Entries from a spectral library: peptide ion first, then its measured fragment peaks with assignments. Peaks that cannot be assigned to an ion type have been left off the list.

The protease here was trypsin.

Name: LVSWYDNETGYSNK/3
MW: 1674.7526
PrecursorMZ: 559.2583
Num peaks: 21
84.05 24 imm(E-18)
84.08 29 imm(K-17)
86.10 72 imm(L/I)
102.06 24 imm(E)
129.10 58 y1-18
130.09 14 y1-17
136.08 100 imm(Y)
147.11 19 y1
159.09 38 imm(W)
185.16 93 a2
213.16 39 b2
244.13 19 y2-17
261.15 28 y2
331.16 13 y3-17
348.19 64 y3
359.12 10 internal DNE
468.27 15 b4-18
511.25 19 y4
568.27 35 y5
669.31 29 y6
798.37 9 y7
Match confidence: confident, 99%

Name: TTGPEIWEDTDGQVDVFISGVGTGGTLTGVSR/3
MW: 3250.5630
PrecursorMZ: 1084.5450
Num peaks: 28
175.11 10 y1
244.13 10 y2-18
245.12 23 y2-17
262.15 16 y2
284.12 34 internal GPE
385.17 11 internal TGPE
400.19 11 internal DGQV
418.24 21 y4
468.22 15 b5-18
486.22 16 b5
519.30 18 y5
571.31 13 a6
581.30 28 y13^2
599.31 42 b6
632.37 15 y6
733.43 10 y7
767.36 10 b7-18
785.39 11 b7
790.44 28 y8
847.48 51 y9
948.55 21 y10
987.54 15 y11-18
1005.55 100 y11
1029.43 10 b9
1161.63 36 y13
1230.70 10 y14-18
1248.68 67 y14
1361.77 18 y15
Match confidence: confident, 99%